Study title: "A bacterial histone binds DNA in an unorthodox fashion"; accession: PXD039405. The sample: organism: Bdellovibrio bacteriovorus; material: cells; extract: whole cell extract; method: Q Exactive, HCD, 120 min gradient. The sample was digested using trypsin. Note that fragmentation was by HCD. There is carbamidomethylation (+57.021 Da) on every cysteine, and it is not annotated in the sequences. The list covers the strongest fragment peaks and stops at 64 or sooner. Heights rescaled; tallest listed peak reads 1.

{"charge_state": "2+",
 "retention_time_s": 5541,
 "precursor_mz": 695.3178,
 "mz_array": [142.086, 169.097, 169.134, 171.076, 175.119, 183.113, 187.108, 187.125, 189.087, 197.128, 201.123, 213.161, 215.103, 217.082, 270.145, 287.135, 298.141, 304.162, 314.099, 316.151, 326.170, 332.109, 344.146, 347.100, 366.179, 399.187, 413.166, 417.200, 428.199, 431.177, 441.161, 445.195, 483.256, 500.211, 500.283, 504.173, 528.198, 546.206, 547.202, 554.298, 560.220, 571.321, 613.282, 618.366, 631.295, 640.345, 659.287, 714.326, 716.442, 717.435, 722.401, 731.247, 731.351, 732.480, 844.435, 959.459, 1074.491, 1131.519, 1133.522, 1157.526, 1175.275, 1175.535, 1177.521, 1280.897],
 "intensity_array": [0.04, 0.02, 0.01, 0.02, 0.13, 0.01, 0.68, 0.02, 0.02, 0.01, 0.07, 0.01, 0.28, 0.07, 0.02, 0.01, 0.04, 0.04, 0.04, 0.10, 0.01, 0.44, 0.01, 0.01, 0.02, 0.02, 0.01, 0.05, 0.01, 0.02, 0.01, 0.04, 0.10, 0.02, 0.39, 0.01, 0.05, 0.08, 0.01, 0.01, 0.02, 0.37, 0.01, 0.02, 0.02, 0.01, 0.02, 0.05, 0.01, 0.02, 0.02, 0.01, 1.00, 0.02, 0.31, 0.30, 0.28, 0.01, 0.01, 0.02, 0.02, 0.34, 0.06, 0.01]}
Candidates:
1. DVTDDICAPVER, 0.99
Modifications: only the fixed ones | Formula: C56H92N16O23S | Calculated monoisotopic mass: 1388.6242 Da | Matched intensity: 92% | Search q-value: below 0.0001 | Observed mass: 1388.621 Da
Peaks accounted for:
  169.097 internal-AP
  169.134 internal-PV-28
  175.119 y_1
  183.113 internal-VT-18
  187.108 a_2
  189.087 internal-TD-28
  197.128 internal-PV
  201.123 internal-VT
  215.103 b_2
  217.082 internal-TD
  287.135 y_2-17
  298.141 b_3-18
  304.162 y_2
  314.099 internal-TDD-18
  316.151 b_3
  326.170 internal-PVE
  332.109 internal-TDD
  344.146 internal-DDI
  366.179 y_6(2+)
  413.166 b_4-18
  428.199 internal-CAPV
  431.177 b_4
  445.195 internal-TDDI
  483.256 y_4-17
  500.283 y_4
  504.173 internal-DDIC
  528.198 b_5-18
  546.206 b_5
  554.298 y_5-17
  571.321 y_5
  631.295 a_6
  659.287 b_6
  714.326 y_6-17
  731.351 y_6
  844.435 y_7
  959.459 y_8
  1074.491 y_9
  1157.526 y_10-18
  1175.535 y_10